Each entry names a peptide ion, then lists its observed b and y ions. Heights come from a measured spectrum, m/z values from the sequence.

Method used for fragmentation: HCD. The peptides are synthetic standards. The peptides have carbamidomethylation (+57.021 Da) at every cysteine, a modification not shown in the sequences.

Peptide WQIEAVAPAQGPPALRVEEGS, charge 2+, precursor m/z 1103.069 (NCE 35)
315.145 686 b2
428.229 123 b3
557.272 77 b4
628.309 80 b5
676.326 59 y6
727.377 34 b6
789.410 31 y7
789.418 31 y16 2+
798.414 24 b7
860.447 16 y8
957.500 47 y9
1054.553 199 y10
1094.563 39 b10
1111.574 254 y11
1239.633 47 y12
1310.670 66 y13
1345.690 27 b13
1407.723 999 y14
1478.760 487 y15
1577.828 155 y16
1648.865 126 y17
1777.908 93 y18
1890.992 57 y19

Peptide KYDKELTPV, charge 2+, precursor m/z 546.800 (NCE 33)
118.086 6 y1
215.139 999 y2
292.166 13 b2
316.187 46 y3
332.669 1 b5 2+
407.193 31 b3
439.735 9 b7 2+
488.261 23 b8 2+
535.287 20 b4
664.330 8 b5
686.408 4 y6
777.414 20 b6
801.435 9 y7
878.462 116 b7
964.499 9 y8

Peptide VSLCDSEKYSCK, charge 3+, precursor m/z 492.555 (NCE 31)
147.113 326 y1
187.108 187 b2
307.143 50 y2
394.175 61 y3
451.208 72 y7 2+
557.239 87 y4
588.737 599 y9 2+
645.279 502 y10 2+
685.334 65 y5
688.795 999 y11 2+
901.408 70 y7
1016.435 222 y8
1176.466 90 y9

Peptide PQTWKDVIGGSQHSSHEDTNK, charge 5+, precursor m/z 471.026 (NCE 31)
147.113 329 y1
226.119 460 b2
261.156 97 y2
321.174 36 b5 2+
327.166 282 b3
352.156 65 y9 3+
362.203 175 y3
372.170 60 y6 2+
378.687 327 b6 2+
415.686 40 y7 2+
428.222 204 b7 2+
442.860 74 y12 3+
459.202 188 y8 2+
461.868 391 y13 3+
477.230 154 y4
484.764 65 b8 2+
499.562 193 y14 3+
513.246 121 b4
527.731 164 y9 2+
606.273 171 y5
613.626 52 y17 3+
635.276 60 y11 2+
641.341 79 b5
649.330 82 b12 2+
663.787 162 y12 2+
692.298 999 y13 2+
743.332 60 y6
748.840 193 y14 2+
756.367 115 b6
855.436 59 b7
917.396 86 y8

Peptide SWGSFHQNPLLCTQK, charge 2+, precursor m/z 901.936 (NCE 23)
147.113 68 y1
274.119 120 b2
275.171 304 y2
376.219 511 y3
536.250 953 y4
619.819 364 y10 2+
649.334 519 y5
693.353 305 y11 2+
702.299 386 b6
736.869 122 y12 2+
765.380 999 y13 2+
830.358 591 b7
859.471 979 y7
944.401 823 b8
973.514 721 y8
1101.572 411 y9
1154.538 232 b10
1238.631 361 y10
1267.622 520 b11
1427.652 217 b12
1529.753 82 y13